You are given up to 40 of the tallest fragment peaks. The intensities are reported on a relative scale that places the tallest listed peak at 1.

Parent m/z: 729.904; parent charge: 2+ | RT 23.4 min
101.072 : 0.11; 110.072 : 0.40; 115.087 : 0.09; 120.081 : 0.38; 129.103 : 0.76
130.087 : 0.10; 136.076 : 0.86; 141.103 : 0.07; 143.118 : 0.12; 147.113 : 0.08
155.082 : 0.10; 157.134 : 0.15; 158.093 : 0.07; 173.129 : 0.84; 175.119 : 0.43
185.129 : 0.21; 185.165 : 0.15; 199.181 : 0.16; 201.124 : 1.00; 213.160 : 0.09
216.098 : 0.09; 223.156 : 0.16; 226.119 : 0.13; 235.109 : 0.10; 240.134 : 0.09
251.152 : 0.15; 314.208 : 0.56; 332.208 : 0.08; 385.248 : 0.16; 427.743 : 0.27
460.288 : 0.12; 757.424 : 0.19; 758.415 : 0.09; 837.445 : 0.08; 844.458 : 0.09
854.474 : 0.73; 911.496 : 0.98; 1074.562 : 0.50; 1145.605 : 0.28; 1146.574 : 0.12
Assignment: TVLAYGPPAETIAR
Confidence in the match: 0.99
Modified residues: none; Elemental formula: C66H107N17O20; Theoretical neutral mass: 1457.7878 Da; Intensity explained: 71%; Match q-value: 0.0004; Protein match: Putative Universal stress protein (NITMOv2_3861, A0A0K2GH07); Position in protein: 92-105; Taxon: Nitrospira moscoviensis; Precursor neutral mass: 1457.793 Da; Order not shown by the fragments: T1-V2, P8-E10, T11-A13
Labelled peaks:
101.072 : 0.11 unassigned; 110.072 : 0.40 unassigned; 115.087 : 0.09 unassigned; 120.081 : 0.38 unassigned; 129.103 : 0.76 unassigned
130.087 : 0.10 unassigned; 136.076 : 0.86 imm. Y; 141.103 : 0.07 unassigned; 143.118 : 0.12 unassigned; 147.113 : 0.08 unassigned
155.082 : 0.10 int. GP; 157.134 : 0.15 int. LA-CO; 158.093 : 0.07 y1-NH3; 173.129 : 0.84 a2; 175.119 : 0.43 y1
185.129 : 0.21 int. LA; 185.165 : 0.15 int. VL-CO; 199.181 : 0.16 unassigned; 201.124 : 1.00 b2; 213.160 : 0.09 int. VL
216.098 : 0.09 unassigned; 223.156 : 0.16 unassigned; 226.119 : 0.13 unassigned; 235.109 : 0.10 int. AY; 240.134 : 0.09 unassigned
251.152 : 0.15 unassigned; 314.208 : 0.56 b3; 332.208 : 0.08 unassigned; 385.248 : 0.16 b4; 427.743 : 0.27 y8 2+
460.288 : 0.12 y4; 757.424 : 0.19 y7; 758.415 : 0.09 unassigned; 837.445 : 0.08 y8-NH3; 844.458 : 0.09 unassigned
854.474 : 0.73 y8; 911.496 : 0.98 y9; 1074.562 : 0.50 y10; 1145.605 : 0.28 y11; 1146.574 : 0.12 unassigned

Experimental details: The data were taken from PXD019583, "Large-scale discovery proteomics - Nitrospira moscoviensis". organism=Nitrospira moscoviensis. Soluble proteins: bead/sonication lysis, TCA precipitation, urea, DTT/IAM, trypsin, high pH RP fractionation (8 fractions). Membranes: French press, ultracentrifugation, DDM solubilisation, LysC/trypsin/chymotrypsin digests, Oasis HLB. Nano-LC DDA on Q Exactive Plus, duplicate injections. Digested with trypsin.